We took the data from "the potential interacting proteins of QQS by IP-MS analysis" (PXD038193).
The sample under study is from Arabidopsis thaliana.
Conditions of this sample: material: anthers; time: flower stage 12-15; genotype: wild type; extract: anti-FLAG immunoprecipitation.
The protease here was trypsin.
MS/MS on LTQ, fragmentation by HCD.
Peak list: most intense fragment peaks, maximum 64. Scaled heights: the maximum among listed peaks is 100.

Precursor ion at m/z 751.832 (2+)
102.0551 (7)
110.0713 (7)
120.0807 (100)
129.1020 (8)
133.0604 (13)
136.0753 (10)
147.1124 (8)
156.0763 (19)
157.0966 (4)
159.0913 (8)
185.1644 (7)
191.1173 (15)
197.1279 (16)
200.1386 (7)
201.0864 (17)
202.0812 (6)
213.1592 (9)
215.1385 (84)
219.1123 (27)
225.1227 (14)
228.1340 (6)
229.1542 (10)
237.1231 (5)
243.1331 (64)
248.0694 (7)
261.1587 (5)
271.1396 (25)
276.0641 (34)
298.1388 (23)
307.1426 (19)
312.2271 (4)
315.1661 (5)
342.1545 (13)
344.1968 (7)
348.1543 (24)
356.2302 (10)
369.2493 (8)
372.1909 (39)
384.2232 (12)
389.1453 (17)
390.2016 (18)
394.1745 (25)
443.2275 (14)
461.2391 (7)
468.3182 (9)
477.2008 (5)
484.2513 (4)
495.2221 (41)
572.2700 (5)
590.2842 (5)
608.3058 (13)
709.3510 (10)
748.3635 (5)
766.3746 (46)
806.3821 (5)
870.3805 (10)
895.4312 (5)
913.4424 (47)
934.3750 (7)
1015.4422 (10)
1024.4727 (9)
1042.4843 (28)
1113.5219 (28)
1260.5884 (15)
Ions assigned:
156.0763 → y1
342.1545 → y2
1015.4422 → y9
276.0641 → b2
389.1453 → b3
248.0694 → a2
110.0713 → imm H
159.0913 → imm W
Proposed peptides:
#1 DC[Carbamidomethyl]LVDGDVSSLWH (confidence 0.60)